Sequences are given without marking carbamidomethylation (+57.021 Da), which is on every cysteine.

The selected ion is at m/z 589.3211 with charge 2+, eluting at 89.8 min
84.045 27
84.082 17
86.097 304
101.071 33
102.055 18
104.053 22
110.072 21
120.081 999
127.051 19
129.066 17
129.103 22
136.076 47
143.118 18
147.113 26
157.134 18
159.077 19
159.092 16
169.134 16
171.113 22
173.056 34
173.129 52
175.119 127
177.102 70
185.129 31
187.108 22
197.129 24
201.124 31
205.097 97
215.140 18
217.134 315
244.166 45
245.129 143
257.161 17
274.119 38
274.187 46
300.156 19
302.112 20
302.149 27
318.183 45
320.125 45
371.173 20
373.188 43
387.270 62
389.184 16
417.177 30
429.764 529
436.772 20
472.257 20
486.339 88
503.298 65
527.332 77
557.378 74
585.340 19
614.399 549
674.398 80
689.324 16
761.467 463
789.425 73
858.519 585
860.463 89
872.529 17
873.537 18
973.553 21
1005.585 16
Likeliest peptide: GDFPFGAVIVR
Assignment confidence: almost certain
Theoretical neutral mass: 1176.6291 Da
Mass error: -1.3 ppm
Matched intensity: 82%
Backbone bonds with an ion: 9 of 10
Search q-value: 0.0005
Assigned peaks:
84.045 27 none
84.082 17 none
86.097 304 L/I immonium
101.071 33 internal GA-CO
102.055 18 none
104.053 22 none
110.072 21 none
120.081 999 F immonium
127.051 19 none
129.066 17 internal GA
129.103 22 none
136.076 47 none
143.118 18 internal AV-CO
147.113 26 none
157.134 18 none
159.077 19 none
159.092 16 none
169.134 16 none
171.113 22 internal AV
173.056 34 b2
173.129 52 none
175.119 127 y1
177.102 70 internal FG-CO
185.129 31 none
187.108 22 none
197.129 24 none
201.124 31 none
205.097 97 internal FG
215.140 18 none
217.134 315 internal FP-CO
244.166 45 none
245.129 143 internal FP
257.161 17 y2-NH3
274.119 38 none
274.187 46 y2
300.156 19 none
302.112 20 b3-H2O
302.149 27 internal PFG
318.183 45 none
320.125 45 b3
371.173 20 none
373.188 43 internal PFGA
387.270 62 y3
389.184 16 a4
417.177 30 b4
429.764 529 y8²⁺
436.772 20 none
472.257 20 internal PFGAV
486.339 88 y4
503.298 65 y9²⁺
527.332 77 none
557.378 74 y5
585.340 19 internal PFGAVI
614.399 549 y6
674.398 80 none
689.324 16 none
761.467 463 y7
789.425 73 none
858.519 585 y8
860.463 89 none
872.529 17 none
873.537 18 none
973.553 21 none
1005.585 16 y9

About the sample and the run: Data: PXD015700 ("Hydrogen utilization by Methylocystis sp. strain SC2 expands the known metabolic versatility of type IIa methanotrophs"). Material from Methylocystis hydrogenophila was analysed. Sample details: strain: SC2; material: cells. The protease here was trypsin. Which instrument? Q Exactive.